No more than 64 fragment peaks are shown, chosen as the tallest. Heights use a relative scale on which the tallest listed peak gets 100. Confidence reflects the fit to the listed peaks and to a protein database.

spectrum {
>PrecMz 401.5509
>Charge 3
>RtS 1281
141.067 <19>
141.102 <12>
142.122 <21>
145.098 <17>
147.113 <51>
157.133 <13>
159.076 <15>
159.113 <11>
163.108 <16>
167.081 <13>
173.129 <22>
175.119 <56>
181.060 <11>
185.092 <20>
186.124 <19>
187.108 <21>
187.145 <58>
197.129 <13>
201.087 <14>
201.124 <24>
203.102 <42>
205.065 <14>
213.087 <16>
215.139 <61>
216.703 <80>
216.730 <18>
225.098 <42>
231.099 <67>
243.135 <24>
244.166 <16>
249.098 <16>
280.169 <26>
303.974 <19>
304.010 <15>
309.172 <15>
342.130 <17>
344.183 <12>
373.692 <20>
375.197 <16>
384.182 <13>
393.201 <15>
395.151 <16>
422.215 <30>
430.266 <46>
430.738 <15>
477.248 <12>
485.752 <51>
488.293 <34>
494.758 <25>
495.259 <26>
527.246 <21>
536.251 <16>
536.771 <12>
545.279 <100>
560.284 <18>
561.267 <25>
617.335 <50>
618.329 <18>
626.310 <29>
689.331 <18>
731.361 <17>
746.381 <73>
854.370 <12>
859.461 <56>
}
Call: ITELEEGRQK
Reliability: firm
Molecular formula: C50H87N15O19
Monoisotopic mass: 1201.6303 Da
Precursor error: +0.5 ppm
Intensity explained: 38%
Bond coverage: 7 of 9
Source protein: Golgin B1 (GOLGB1, A0AAA9SMB5)
Organism: Bos taurus
Observed mass: 1201.631 Da
Residues the ladder does not order: G7-Q9
Matched peaks: y1 at 147.113, y4 at 488.293, y5 at 617.335, y5(2+) at 309.172, y6 at 746.381, y6(2+) at 373.692, y7 at 859.461, y8(2+) at 494.758, y9(2+) at 545.279, b2 at 215.139, b3 at 344.183, y8-H2O(2+) at 485.752, y9-NH3(2+) at 536.771, b2-H2O at 197.129, a2 at 187.145, y8(2+) isotope at 495.259

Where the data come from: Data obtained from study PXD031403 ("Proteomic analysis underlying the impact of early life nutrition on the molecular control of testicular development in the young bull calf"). The analysed material came from Bos taurus. Experimental condition: material: testes parenchyma. The enzyme used for digestion was trypsin. The measurements used Q Exactive as the mass spectrometer and HCD for fragmentation.